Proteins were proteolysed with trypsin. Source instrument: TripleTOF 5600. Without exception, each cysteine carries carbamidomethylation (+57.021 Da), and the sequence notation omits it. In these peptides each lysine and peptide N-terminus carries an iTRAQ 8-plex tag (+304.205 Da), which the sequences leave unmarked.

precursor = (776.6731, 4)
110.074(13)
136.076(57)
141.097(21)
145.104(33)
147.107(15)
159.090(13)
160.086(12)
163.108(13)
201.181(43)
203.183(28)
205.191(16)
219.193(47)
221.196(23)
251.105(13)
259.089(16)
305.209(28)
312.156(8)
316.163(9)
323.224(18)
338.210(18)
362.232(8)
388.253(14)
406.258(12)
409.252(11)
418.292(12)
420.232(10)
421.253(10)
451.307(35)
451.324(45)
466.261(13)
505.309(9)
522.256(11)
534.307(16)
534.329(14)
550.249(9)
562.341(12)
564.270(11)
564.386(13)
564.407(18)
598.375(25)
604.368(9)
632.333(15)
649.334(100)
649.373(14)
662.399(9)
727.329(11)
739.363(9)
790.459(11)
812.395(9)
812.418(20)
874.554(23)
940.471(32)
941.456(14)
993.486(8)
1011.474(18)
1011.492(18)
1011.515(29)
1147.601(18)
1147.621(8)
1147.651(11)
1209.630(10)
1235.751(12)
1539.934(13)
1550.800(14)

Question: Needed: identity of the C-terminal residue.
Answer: Lysine (K)

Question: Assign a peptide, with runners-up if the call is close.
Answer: TQDYQAVVWEKPWEHFK (99%)

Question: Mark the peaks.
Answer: 451.324 (y1), 598.375 (y2), 1147.621 (y6), 790.459 (y7^2+), 406.258 (b1), 534.329 (b2), 649.334 (b3), 812.418 (b4), 940.471 (b5), 1011.515 (b6), 1209.630 (b8), 993.486 (b6-H2O), 110.074 (imm(H)), 136.076 (imm(Y)), 159.090 (imm(W))

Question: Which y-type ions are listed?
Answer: y1, y2, y6 and y7.

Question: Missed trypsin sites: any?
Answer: Missed cleavages: none.